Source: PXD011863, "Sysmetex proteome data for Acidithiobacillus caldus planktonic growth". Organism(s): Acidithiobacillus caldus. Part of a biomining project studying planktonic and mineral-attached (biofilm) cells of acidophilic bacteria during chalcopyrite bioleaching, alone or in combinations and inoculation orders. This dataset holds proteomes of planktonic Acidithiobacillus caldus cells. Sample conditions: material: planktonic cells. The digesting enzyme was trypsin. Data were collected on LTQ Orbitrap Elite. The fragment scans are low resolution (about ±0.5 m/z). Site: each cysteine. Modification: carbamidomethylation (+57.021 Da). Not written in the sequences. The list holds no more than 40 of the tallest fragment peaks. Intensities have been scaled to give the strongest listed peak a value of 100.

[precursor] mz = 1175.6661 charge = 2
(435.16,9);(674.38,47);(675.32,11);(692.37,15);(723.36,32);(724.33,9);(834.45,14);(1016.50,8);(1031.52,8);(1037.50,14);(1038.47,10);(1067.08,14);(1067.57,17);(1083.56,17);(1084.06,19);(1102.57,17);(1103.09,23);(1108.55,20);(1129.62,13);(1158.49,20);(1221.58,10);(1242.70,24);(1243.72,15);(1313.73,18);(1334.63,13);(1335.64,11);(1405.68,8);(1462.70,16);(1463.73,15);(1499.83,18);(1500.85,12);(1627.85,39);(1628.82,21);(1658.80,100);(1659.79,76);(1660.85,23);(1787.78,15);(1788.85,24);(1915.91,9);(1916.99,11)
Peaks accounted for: b4 at 435.16; b6-H2O at 674.38; b6 at 692.37; y7 at 723.36; y7 13C at 724.33; y8-NH3 at 834.45; b10 at 1016.50; b20++ at 1031.52; y10 at 1037.50; y10 13C at 1038.47; b21++ at 1067.08; y21++ at 1084.06; b22++ at 1102.57; y11 at 1108.55; b11 at 1129.62; y12 at 1221.58; b12 at 1242.70; b12 13C at 1243.72; b13 at 1313.73; y13 at 1334.63; y13 13C at 1335.64; y14 at 1405.68; y15 at 1462.70; y15 13C at 1463.73; b15 at 1499.83; b15 13C at 1500.85; b16 at 1627.85; b16 13C at 1628.82; y17 at 1658.80; y17 13C at 1659.79; y18 at 1787.78; y19 at 1915.91; y19 13C at 1916.99
ID: ALHLKEPVGALIASVQPHEAAAK (0.99)
Mods: none
Formula: C106H176N30O30
Calculated mass: 2349.3169 Da
Mass error: +0.3 ppm
Matched intensity: 83%
Bond coverage: 15 of 22
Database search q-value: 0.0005
Neutral mass: 2349.318 Da